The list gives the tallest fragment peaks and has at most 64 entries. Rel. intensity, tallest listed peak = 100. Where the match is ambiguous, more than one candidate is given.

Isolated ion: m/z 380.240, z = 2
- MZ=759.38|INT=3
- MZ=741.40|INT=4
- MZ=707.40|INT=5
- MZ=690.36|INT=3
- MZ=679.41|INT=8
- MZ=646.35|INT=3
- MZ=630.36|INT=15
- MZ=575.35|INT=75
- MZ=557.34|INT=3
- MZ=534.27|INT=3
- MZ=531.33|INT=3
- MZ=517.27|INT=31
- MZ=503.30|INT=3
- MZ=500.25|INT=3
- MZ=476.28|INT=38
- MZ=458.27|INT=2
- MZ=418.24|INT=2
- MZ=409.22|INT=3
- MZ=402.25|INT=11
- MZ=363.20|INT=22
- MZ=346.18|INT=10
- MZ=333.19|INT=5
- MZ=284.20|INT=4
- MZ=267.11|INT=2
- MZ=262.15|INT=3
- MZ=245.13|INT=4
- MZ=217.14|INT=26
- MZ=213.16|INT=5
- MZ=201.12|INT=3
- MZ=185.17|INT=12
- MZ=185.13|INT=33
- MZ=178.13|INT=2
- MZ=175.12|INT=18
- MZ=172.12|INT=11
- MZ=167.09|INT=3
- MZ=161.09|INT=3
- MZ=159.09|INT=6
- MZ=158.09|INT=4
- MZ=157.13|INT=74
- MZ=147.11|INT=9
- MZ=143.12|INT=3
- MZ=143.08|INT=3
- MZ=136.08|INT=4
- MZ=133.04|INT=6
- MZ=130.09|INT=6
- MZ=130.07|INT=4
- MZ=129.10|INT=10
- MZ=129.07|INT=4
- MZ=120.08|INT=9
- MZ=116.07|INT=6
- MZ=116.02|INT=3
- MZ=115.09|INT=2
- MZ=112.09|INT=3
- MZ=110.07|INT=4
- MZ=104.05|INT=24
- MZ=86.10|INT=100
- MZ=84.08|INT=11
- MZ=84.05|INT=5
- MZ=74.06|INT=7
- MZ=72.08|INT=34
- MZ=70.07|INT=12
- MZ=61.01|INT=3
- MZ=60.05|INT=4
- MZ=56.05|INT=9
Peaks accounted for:
175.12	y1
262.15	y2
363.20	y3
476.28	y4
575.35	y5
185.13	b2
284.20	b3
158.09	y1-NH3
245.13	y2-NH3
458.27	y4-H2O
557.34	y5-H2O
157.13	a2
185.17	int(IV-CO)
213.16	int(IV)
60.05	S immonium
72.08	V immonium
74.06	T immonium
86.10	L/I immonium
112.09	R-NH3 immonium
Best hit: AIVLTSR, probability 0.99
Mods: none
Formula: C33H62N10O10
Monoisotopic mass: 758.4650 Da
Backbone bonds with an ion: 5 of 6
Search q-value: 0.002
From protein: FMN dependent NADH:quinone oxidoreductase (azoR, A0AB37VCL0)
Order not shown by the fragments: A1-I2

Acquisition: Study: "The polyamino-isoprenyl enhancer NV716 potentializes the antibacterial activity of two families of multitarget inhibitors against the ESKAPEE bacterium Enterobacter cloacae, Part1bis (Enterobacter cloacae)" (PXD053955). The sample was taken from Enterobacter cloacae. The digestion used trypsin. Acquisition was done on Q Exactive Plus. Where isotope peaks gave a fragment's charge, it was converted to its singly charged m/z.